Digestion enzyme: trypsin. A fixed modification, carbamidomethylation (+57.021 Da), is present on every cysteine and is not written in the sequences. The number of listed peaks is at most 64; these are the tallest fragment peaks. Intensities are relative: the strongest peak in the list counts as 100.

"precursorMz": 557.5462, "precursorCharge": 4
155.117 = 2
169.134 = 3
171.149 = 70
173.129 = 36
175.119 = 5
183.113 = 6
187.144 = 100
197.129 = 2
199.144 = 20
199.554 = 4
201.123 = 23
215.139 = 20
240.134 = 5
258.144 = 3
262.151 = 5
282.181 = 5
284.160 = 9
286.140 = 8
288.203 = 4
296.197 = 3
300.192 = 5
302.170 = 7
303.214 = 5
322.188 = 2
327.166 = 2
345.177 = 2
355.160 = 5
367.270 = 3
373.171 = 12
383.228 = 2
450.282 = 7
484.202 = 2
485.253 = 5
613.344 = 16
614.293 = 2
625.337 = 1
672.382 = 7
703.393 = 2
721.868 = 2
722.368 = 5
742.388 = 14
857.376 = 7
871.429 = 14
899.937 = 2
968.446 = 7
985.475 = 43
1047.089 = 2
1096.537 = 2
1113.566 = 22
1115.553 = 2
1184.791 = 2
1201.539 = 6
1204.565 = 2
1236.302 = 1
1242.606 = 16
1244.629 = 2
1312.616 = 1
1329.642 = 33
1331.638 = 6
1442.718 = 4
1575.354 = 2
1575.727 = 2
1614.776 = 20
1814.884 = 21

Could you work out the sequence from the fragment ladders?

Precursor record: m/z 557.5462 | charge 4+ | neutral mass 2226.156 Da.

y ions read from the C-terminal end; the starting point is water plus a proton (19.018):
y2 303.214: +284.196 = tentatively K + R, order unknown
y3 450.282: +147.068 = F
y4 613.344: +163.062 = Y
y5 742.388: +129.044 = E
y6 871.429: +129.041 = E
y7 985.475: +114.046 = N
y8 1113.566: +128.091 = K
y9 1242.606: +129.040 = E
y10 1329.642: +87.036 = S
y11 1442.718: +113.076 = L/I
y13 1614.776: +172.058 = tentatively D + G, order unknown
y15 1814.884: +200.108 = tentatively L/I + S, or T + V, order unknown
Beyond the last y ion, up to the whole peptide (MH+): 412.28 = unidentified residues

b series, N-terminal residue first, counted from a proton (1.007):
b2 199.144: +198.137 = possibly V + V
b3 300.192: +101.048 = T

Given the precursor mass, the b ion at 300.192 and the y ion at 1814.884 break bonds that are 113.09 apart: L/I

These steps get as far as [198.137]TL[200.108][172.058]LSEKNEEYF[284.196], leaving the gaps open. Mass does not tell L from I, so L stands for either.

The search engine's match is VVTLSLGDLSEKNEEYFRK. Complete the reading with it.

VV accounts for the 198.137 gap (calc. 198.137).
SL accounts for the 200.108 gap (calc. 200.116).
GD accounts for the 172.058 gap (calc. 172.048).
RK accounts for the 284.196 gap (calc. 284.196).
Its calculated mass is 2226.153 Da, and the precursor gives 2226.156.

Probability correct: 99%
Assignments: 171.149 a2, 173.129 VT-28 internal, 183.113 VT-18 internal, 187.144 TL-28 internal, 197.129 TL-18 internal, 199.144 b2, 201.123 VT internal, 215.139 TL internal, 240.134 EK-18 internal, 258.144 EK internal, 282.181 b3-18, 284.160 TLS-18 internal, 286.140 LGD internal, 300.192 b3, 302.170 TLS internal, 303.214 y2, 327.166 SEK-18 internal, 345.177 SEK internal, 373.171 SLGD internal, 450.282 y3, 613.344 y4, 721.868 y11(2+), 742.388 y5, 871.429 y6, 968.446 y7-17, 985.475 y7, 1096.537 y8-17, 1113.566 y8, 1242.606 y9, 1312.616 y10-17, 1329.642 y10, 1442.718 y11, 1614.776 y13, 1814.884 y15